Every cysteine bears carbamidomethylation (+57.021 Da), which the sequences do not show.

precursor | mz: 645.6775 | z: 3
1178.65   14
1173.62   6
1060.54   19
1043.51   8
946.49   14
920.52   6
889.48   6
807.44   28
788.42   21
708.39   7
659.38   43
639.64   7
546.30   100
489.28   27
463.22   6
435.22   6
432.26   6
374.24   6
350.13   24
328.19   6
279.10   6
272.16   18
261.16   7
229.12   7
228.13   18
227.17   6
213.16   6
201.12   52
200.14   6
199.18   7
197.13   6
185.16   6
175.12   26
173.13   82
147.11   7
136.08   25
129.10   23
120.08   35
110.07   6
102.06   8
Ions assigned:
| m/z | ion |
|---|---|
| 175.12 | y1 |
| 432.26 | y4 |
| 489.28 | y5 |
| 546.30 | y6 |
| 659.38 | y7 |
| 788.42 | y8 |
| 889.48 | y9 |
| 946.49 | y10 |
| 1060.54 | y11 |
| 1173.62 | y12 |
| 201.12 | b2 |
| 272.16 | b3 |
| 435.22 | b4 |
| 1043.51 | y11-17 |
| 173.13 | a2 |
| 185.16 | int IV-28 |
| 200.14 | int LN-28 |
| 213.16 | int IV |
| 228.13 | int LN |
| 229.12 | int DI |
| 279.10 | int YD |
| 328.19 | int DIV |
| 350.13 | int AYD |
| 463.22 | int IAYD |
| 102.06 | immonium E |
| 136.08 | immonium Y |
Proposed peptides:
* SIAYDIVLNGTELGGGSIR - 0.99
Elemental formula: C84H139N23O29 | Calculated mass: 1934.0109 Da | Error: -0.1 ppm | Matched intensity: 77% | Cleavages seen: 13 of 18 | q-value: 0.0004 | Precursor neutral mass: 1934.011 Da | Stretches of unproven order: S1-I2, D5-V7, G16-I18

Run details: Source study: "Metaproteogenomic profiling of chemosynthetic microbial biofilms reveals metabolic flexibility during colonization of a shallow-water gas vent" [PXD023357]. Sample details: organism: microbial mat metagenome (Epsilon- and Gammaproteobacteria); material: filamentous microbial biofilm; setting: shallow-water marine gas vent, about 3 m depth; extract: total protein, Laemmli buffer and urea, in-gel trypsin digest; method: label-free nanoLC-MS/MS, C18, Q Exactive HF, data-dependent acquisition. The proteins had been digested by trypsin.